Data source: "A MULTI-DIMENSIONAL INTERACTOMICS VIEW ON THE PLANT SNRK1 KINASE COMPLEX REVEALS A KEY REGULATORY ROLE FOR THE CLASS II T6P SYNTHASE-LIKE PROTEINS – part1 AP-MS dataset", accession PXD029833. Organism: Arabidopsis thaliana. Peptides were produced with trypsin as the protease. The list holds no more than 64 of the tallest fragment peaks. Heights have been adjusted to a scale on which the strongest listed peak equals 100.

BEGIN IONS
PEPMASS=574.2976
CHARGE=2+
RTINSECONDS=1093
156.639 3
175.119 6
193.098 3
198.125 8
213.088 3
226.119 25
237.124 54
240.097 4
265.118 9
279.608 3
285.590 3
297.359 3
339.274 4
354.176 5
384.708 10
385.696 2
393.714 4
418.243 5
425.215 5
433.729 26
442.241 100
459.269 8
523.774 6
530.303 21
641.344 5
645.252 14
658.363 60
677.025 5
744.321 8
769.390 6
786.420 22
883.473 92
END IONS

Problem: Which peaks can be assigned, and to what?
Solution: 175.119 = y1 +R; 459.269 = y4 +GNI; 530.303 = y5 +A; 658.363 = y6 +Q; 786.420 = y7 +Q; 393.714 = y7^2; 883.473 = y8 +P; 442.241 = y8^2; 523.774 = y9^2 +Y; 265.118 = b2 +TY; 769.390 = y7-NH3; 433.729 = y8-NH3^2; 237.124 = a2; 198.125 = internal PQ-CO; 226.119 = internal PQ; 354.176 = internal PQQ; 425.215 = internal PQQA

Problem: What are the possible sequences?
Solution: TYPQQAGNIR
Posterior probability: 0.99
Other possibilities: none

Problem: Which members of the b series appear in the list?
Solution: b2.

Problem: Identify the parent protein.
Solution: Eukaryotic translation initiation factor 5A-3 (ELF5A-3, Q9C505), residues 18 to 27.

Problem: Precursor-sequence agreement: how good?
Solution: Since the calculated m/z is 574.2964, the error works out to +2.2 ppm.

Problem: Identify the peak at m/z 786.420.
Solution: The annotation at m/z 786.420 is y7, which stands for the last 7 residues (QQAGNIR), charge 1+.